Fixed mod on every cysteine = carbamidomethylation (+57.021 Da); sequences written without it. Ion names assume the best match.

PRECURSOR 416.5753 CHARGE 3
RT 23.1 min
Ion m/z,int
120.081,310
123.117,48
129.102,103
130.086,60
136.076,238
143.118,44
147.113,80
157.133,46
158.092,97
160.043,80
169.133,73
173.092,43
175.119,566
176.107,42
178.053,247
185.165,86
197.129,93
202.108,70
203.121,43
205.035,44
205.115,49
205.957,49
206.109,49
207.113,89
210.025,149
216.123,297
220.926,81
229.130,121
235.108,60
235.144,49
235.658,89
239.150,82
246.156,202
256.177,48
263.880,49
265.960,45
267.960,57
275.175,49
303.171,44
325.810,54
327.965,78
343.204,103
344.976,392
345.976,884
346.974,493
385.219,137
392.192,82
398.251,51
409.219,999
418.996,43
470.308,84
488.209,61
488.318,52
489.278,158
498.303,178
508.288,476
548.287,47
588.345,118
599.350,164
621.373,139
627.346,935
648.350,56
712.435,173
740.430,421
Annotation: 120.081 (b2-NH3 2+), 136.076 (Imm-Y), 158.092 (y1-NH3), 175.119 (y1), 205.115 (y3 2+), 207.113 (int(YA-CO)), 229.130 (y2-NH3), 235.108 (int(YA)), 239.150 (b2-NH3), 246.156 (y2), 256.177 (b2), 385.219 (b3), 392.192 (y3-NH3), 409.219 (y3), 470.308 (a4), 498.303 (b4), 508.288 (y4), 599.350 (a5), 621.373 (y5), 627.346 (b5), 712.435 (a6), 740.430 (b6)
Best hit: VRELELVYAR
How sure: 99%
PTMs: none
Elemental formula: C56H94N16O16
Share of listed intensity explained: 54%
Stretches of unproven order: V1-R2

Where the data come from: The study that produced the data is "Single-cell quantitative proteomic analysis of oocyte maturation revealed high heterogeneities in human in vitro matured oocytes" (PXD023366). Sample species: Homo sapiens. Sample conditions: material: oocyte (single cell); time: germinal vesicle stage; treatment: none (immature). The protein sample was treated with trypsin for digestion. Acquisition: HCD on Q Exactive HF.